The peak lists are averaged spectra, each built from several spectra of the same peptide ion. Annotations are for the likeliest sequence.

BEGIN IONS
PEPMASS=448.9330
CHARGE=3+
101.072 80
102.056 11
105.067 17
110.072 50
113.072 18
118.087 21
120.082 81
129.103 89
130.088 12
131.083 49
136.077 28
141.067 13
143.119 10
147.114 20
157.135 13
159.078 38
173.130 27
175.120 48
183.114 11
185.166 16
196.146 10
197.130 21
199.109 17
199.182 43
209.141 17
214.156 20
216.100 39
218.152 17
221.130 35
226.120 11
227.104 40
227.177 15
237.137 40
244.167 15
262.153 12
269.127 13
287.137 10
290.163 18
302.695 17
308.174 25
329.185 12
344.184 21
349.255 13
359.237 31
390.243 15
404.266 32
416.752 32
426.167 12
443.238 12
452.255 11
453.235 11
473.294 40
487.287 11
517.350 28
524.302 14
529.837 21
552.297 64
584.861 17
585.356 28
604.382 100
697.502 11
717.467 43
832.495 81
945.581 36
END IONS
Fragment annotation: y1 +R = 175.12, y3 +TK = 404.27, y4 +L = 517.35, y5 +S = 604.38, y5^2+ = 302.70, y6 +I = 717.47, y6^2+ = 359.24, y7 +D = 832.50, y7^2+ = 416.75, y8 +L = 945.58, y8^2+ = 473.29, y9^2+ +L = 529.84, b2 +AS = 159.08, b3 +Q = 287.14, y10-H2O^2+ = 584.86, y10-NH3^2+ = 585.36, b2-H2O = 141.07, b3-H2O = 269.13, a2 = 131.08, int. SQL = 329.19, immonium Q = 101.07
Likeliest peptide: ASQLLDISLTKR (0.99)
Modifications: none | Elemental formula: C58H105N17O19 | Bond coverage: 9 of 11 | Species: Escherichia coli | Residues whose order the peaks leave open: A1-S2, T10-K11

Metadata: Sample source (organism): Escherichia coli. The data were collected using HCD fragmentation.